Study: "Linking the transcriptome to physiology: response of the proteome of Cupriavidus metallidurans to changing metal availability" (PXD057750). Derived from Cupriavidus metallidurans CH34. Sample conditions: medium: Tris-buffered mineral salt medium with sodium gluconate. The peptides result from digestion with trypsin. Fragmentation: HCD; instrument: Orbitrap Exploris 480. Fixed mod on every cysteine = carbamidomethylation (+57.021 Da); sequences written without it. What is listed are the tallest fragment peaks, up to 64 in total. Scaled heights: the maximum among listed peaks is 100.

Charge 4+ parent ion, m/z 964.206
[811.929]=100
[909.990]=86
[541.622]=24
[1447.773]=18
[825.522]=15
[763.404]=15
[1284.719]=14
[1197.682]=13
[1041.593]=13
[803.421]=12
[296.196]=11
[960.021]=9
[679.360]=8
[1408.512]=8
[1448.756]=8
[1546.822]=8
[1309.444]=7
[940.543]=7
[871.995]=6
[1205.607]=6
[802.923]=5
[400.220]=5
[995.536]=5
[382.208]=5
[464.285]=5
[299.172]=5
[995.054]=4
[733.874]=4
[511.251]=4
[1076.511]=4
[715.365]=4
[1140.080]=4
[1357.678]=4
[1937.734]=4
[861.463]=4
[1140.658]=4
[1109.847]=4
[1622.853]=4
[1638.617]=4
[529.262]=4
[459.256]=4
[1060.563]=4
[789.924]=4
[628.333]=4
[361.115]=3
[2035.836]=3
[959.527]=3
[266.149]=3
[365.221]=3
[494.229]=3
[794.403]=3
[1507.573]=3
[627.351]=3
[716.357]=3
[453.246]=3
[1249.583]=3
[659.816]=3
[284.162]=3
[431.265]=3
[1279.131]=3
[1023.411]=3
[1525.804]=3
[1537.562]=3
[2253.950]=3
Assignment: ANITEVSEDDSHFMCEAVPVPPAPVESAETEALRR
Chance of being right: 0.90
Bond coverage: 12 of 34; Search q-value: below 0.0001; Order not shown by the fragments: A1-I3, E8-E16, P22-A23, P24-R35
Peak annotations: 266.149 = int. PPA, 296.196 = int. VPV, 299.172 = b3+, 365.221 = int. VPPA, 382.208 = b4-H2O+, 400.220 = b4+, 453.246 = y12+++, 511.251 = b5-H2O+, 529.262 = b5+, 541.622 = y15+++, 627.351 = y5-NH3+, 628.333 = b6+, 679.360 = y12++, 715.365 = b7+, 763.404 = y14++, 802.923 = y15-H2O++, 803.421 = y15-NH3++, 811.929 = y15++, 861.463 = y16++, 909.990 = y17++, 959.527 = y18++, 995.054 = y19++, 1525.804 = y14+, 1622.853 = y15+, 2035.836 = b18+
Another precursor seems to contribute: SVPVVYSGVTDPVAAQLVK [z=2] - 284.162 = b3+, 825.522 = y8+, 940.543 = y9+, 1041.593 = y10+, 1140.658 = y11+, 1197.682 = y12+, 1284.719 = y13+, 1447.773 = y14+